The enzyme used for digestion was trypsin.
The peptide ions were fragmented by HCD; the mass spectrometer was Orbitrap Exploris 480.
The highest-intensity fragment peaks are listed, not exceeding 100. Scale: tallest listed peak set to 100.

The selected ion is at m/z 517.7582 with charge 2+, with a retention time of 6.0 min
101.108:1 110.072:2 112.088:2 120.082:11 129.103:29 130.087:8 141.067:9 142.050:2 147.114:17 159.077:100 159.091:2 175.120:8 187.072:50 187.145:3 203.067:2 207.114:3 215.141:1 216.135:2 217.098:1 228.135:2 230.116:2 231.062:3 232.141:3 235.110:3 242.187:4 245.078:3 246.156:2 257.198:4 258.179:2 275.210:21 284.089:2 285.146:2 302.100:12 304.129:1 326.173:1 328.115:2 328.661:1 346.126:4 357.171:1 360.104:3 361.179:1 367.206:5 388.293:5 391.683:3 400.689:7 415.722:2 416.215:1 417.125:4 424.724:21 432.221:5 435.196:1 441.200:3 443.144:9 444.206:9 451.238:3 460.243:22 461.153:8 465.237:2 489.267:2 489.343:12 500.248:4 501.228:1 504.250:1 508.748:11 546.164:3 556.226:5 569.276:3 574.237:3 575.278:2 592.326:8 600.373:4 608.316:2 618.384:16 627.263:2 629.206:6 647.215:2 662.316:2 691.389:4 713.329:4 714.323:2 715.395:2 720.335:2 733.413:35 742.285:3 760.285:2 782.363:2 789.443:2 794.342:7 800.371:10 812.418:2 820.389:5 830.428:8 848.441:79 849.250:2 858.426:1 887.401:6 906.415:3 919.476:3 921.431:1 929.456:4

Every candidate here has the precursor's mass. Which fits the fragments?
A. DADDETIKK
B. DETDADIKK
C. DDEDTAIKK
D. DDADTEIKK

Candidate A, DADDETIKK. How many b and y ions match? 16 for A, 10 for B, 9 for C and 13 for D.

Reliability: 99%
Explained peaks: immonium K = 101.108, y1-H2O = 129.103, y1-NH3 = 130.087, y1 = 147.114, a2 = 159.077, b2 = 187.072, int TI-CO = 187.145, int DD-CO = 203.067, int TI = 215.141, int DD = 231.062, int IK = 242.187, int DE = 245.078, y2-H2O = 257.198, y2-NH3 = 258.179, y2 = 275.210, b3-H2O = 284.089, b3 = 302.100, int DET-H2O = 328.115, int DET = 346.126, int DDE = 360.104, y6²⁺ = 367.206, y3 = 388.293, y7-H2O²⁺ = 415.722, y7-NH3²⁺ = 416.215, b4 = 417.125, y7²⁺ = 424.724, y8-H2O²⁺ = 451.238, y8²⁺ = 460.243, int DDET = 461.153, y4 = 489.343, precursor-H2O²⁺ = 508.748, b5 = 546.164, y5-H2O = 600.373, y5 = 618.384, b6-H2O = 629.206, b6 = 647.215, y6-H2O = 715.395, y6 = 733.413, b7-H2O = 742.285, y7-H2O = 830.428, y7 = 848.441, y8 = 919.476